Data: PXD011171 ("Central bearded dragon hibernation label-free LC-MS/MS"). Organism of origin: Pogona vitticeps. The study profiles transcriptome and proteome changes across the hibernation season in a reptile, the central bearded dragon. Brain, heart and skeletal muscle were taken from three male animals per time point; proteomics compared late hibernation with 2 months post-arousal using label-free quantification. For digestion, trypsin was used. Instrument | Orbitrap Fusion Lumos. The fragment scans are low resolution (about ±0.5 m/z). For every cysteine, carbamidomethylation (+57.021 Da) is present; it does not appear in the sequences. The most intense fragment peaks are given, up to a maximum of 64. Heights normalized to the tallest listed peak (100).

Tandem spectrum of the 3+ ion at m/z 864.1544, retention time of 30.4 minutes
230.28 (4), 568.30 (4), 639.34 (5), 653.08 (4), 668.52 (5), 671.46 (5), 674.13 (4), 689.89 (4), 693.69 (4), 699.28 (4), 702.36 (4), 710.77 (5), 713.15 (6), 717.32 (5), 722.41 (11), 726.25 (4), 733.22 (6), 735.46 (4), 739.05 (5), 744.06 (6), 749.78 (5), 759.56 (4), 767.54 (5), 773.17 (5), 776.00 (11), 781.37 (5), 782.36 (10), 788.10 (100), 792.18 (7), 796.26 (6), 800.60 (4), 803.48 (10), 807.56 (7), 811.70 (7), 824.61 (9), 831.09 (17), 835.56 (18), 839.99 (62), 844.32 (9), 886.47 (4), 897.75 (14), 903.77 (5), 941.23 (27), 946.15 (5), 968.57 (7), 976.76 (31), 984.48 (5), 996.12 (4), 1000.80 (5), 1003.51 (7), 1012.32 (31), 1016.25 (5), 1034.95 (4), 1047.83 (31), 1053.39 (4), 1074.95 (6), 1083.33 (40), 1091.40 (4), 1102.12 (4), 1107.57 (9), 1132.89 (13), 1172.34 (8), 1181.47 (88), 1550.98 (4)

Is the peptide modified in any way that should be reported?
Negative.

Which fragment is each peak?
788.10: y25³⁺; 1181.47: y25²⁺; 1083.33: y23²⁺; 976.76: y20²⁺; 1012.32: y21²⁺; 1047.83: y22²⁺; 941.23: y19²⁺; 831.09: b18²⁺; 897.75: y18²⁺; 1132.89: y24²⁺; 722.41: y23³⁺; 776.00: y15²⁺; 824.61: y26-H2O³⁺; 811.70: y16²⁺; 671.46: y6; 984.48: y10-NH3; 639.34: b7; 230.28: b2; 568.30: b6; 1550.98: y15

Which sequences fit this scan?
1. TKPVAAAASATAPAKRPASATPGQNKK, 99%

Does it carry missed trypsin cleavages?
The missed-cleavage count is 2, with no cut after K15 and K26.

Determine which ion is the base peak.
The peak at m/z 788.10 belongs to y25³⁺, i.e. the last 25 residues (PVAAAASATAPAKRPASATPGQNKK), charge 3+.

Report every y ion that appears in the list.
y6, y15, y16, y18, y19, y20, y21, y22, y23, y24 and y25.